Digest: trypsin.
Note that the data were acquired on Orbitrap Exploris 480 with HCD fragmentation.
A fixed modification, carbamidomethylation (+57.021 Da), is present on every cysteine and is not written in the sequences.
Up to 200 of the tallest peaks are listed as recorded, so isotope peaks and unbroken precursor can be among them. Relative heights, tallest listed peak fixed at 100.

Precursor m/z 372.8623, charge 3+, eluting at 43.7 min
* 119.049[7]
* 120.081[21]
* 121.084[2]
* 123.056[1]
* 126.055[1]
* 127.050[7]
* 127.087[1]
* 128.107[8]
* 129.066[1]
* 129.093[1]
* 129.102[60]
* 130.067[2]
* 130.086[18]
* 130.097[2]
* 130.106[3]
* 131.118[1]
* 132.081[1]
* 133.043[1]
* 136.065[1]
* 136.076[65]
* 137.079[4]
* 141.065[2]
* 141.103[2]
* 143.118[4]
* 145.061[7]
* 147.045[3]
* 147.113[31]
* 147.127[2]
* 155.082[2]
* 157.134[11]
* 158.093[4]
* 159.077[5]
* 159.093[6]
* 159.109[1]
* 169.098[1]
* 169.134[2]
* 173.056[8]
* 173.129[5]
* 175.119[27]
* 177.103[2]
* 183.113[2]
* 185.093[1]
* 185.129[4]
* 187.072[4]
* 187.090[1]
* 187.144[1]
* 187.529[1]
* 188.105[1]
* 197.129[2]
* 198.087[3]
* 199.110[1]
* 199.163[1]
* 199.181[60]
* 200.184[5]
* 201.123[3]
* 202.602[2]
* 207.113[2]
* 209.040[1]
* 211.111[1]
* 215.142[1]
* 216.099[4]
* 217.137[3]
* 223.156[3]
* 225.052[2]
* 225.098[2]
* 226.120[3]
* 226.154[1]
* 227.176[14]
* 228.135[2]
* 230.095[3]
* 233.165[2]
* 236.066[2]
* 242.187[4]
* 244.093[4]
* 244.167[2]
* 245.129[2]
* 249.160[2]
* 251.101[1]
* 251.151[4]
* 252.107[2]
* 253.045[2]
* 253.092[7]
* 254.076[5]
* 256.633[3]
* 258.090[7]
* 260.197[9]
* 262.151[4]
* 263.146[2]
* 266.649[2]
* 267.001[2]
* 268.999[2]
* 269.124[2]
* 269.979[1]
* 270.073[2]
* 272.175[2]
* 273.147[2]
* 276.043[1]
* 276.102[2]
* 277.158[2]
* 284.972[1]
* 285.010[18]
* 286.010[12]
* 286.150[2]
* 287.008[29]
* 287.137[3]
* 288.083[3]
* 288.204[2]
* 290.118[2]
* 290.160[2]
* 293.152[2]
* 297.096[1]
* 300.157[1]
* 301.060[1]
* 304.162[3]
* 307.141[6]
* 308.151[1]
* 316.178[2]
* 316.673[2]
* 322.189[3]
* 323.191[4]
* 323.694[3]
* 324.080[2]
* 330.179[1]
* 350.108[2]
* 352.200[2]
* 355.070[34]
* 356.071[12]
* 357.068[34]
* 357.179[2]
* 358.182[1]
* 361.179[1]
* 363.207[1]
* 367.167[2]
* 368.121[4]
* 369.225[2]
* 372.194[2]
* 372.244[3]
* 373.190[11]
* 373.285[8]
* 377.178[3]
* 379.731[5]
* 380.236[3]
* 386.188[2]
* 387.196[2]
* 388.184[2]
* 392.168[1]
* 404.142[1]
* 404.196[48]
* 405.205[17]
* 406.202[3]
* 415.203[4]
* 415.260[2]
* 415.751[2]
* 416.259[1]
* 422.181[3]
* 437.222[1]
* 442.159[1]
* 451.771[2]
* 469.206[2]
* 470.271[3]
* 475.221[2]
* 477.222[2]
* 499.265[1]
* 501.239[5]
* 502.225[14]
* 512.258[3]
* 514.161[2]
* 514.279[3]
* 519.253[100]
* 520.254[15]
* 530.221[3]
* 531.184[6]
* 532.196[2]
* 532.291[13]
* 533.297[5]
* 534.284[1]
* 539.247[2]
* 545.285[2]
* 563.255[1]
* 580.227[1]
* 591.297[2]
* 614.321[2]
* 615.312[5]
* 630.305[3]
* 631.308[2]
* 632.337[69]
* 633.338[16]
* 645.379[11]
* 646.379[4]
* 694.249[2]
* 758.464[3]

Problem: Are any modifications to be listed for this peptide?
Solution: No, none.

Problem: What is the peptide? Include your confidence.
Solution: DGDALLKPCK - very high

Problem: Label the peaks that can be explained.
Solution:
129.102  y1-H2O
130.086  y1-NH3
133.043  imm C(cam)
145.061  a2
147.113  y1
173.056  b2
202.602  y3++
266.649  y4++
270.073  b3-H2O
288.083  b3
290.118  y2-NH3
307.141  y2
323.191  y5++
323.694  y5++ 13C
379.731  y6++
380.236  y6++ 13C
386.188  y3-H2O
404.196  y3
477.222  b9-NH3++
514.279  y4-H2O
532.291  y4
533.297  y4 13C
645.379  y5
646.379  y5 13C
758.464  y6

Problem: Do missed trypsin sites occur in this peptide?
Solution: None were missed.

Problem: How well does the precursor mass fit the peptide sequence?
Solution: The calculated m/z equals 372.8621; accordingly, the error equals +0.5 ppm.